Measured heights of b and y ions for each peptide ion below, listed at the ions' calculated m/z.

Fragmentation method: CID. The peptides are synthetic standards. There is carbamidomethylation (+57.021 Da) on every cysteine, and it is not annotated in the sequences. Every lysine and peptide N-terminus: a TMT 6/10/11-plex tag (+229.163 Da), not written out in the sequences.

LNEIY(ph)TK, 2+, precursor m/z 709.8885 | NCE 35
(343.254, 0.51) <b1+>
(376.276, 0.46) <y1+>
(417.222, 0.02) <y4++>
(457.297, 0.60) <b2+>
(477.323, 0.32) <y2+>
(538.765, 0.03) <y6++>
(586.340, 1.00) <b3+>
(699.424, 0.31) <b4+>
(720.353, 0.47) <y3+>
(833.437, 0.84) <y4+>
(942.453, 0.22) <b5+>
(962.480, 0.04) <y5+>
(1043.501, 0.19) <b6+>
(1076.523, 0.79) <y6+>

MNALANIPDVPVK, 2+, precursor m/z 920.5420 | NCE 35
(361.211, 0.03) <b1+>
(376.276, 0.20) <y1+>
(475.254, 0.10) <b2+>
(546.291, 0.16) <b3+>
(572.397, 0.55) <y3+>
(659.375, 0.23) <b4+>
(671.465, 0.77) <y4+>
(730.412, 0.24) <b5+>
(786.492, 0.03) <y5+>
(844.455, 0.53) <b6+>
(883.545, 1.00) <y6+>
(957.539, 0.90) <b7+>
(996.629, 0.09) <y7+>
(1110.672, 0.13) <y8+>
(1169.619, 0.54) <b9+>
(1181.709, 0.15) <y9+>
(1268.687, 0.26) <b10+>
(1294.793, 0.05) <y10+>
(1365.830, 0.02) <y11+>
(1464.808, 0.05) <b12+>
(1479.873, 0.02) <y12+>

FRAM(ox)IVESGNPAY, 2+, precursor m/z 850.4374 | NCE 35
(350.171, 0.20) <y3+>
(546.807, 0.07) <b7++>
(662.322, 0.07) <y12++>
(675.856, 0.80) <b10++>
(724.382, 0.40) <b11++>
(737.310, 0.07) <y7+>
(751.412, 0.27) <b4+>
(759.900, 1.00) <b12++>
(963.565, 0.13) <b6+>
(1092.607, 0.13) <b7+>
(1350.704, 0.33) <b10+>

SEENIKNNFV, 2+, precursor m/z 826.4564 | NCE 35
(317.202, 0.08) <b1+>
(446.245, 0.22) <b2+>
(575.287, 0.29) <b3+>
(580.340, 0.50) <b6++>
(637.361, 0.37) <b7++>
(689.330, 0.34) <b4+>
(694.383, 1.00) <b8++>
(767.917, 0.76) <b9++>
(802.414, 0.23) <b5+>
(850.498, 0.38) <y5+>
(963.582, 0.13) <y6+>
(1077.625, 0.31) <y7+>
(1159.672, 0.09) <b6+>
(1206.668, 0.21) <y8+>
(1273.715, 0.03) <b7+>
(1335.711, 0.10) <y9+>
(1387.758, 0.02) <b8+>

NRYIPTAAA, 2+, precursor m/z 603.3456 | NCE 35
(232.129, 0.01) <y3+>
(344.213, 0.01) <b1+>
(388.734, 0.10) <b4++>
(430.230, 0.16) <y5+>
(431.743, 0.03) <y8++>
(437.261, 0.07) <b5++>
(487.785, 0.29) <b6++>
(500.314, 0.06) <b2+>
(523.303, 1.00) <b7++>
(543.314, 0.02) <y6+>
(558.822, 0.70) <b8++>
(663.378, 0.05) <b3+>
(776.462, 0.35) <b4+>
(862.478, 0.02) <y8+>
(974.562, 0.06) <b6+>
(1045.599, 0.07) <b7+>